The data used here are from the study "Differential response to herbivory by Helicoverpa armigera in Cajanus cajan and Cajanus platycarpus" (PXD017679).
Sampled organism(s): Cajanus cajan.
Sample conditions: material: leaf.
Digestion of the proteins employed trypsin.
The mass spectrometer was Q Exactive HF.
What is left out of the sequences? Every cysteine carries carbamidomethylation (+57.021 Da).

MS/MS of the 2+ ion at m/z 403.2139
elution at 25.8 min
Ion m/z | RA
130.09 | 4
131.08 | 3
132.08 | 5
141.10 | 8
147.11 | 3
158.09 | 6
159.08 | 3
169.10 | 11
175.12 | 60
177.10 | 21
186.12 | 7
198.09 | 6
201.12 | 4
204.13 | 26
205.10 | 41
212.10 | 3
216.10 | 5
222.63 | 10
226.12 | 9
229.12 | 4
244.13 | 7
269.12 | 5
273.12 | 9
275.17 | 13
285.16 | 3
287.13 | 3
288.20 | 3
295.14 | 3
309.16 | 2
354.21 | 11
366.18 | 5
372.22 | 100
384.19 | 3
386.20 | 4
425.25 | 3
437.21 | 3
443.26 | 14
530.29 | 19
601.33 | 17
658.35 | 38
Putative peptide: FGASAPAGK
Certainty: 0.99
Could also be: none close
Modifications: none
Elemental formula: C36H56N10O11
Calculated monoisotopic mass: 804.4130 Da
Precursor error: +0.3 ppm
Matched intensity: 72%
Bonds covered: 8 of 8
Measured neutral mass: 804.413 Da
Order not shown by the fragments: none
Peak identities:
y1-NH3+: 130.09
int. AS-CO: 131.08
int. AP-CO: 141.10
y1+: 147.11
int. AS: 159.08
int. AP: 169.10
a2+: 177.10
y2-H2O+: 186.12
int. GAS-H2O: 198.09
y2+: 204.13
b2+: 205.10
int. GAS: 216.10
int. PAG: 226.12
y3+: 275.17
int. GASA: 287.13
y4-H2O+: 354.21
y4+: 372.22
y5+: 443.26
y6+: 530.29
y7+: 601.33
y8+: 658.35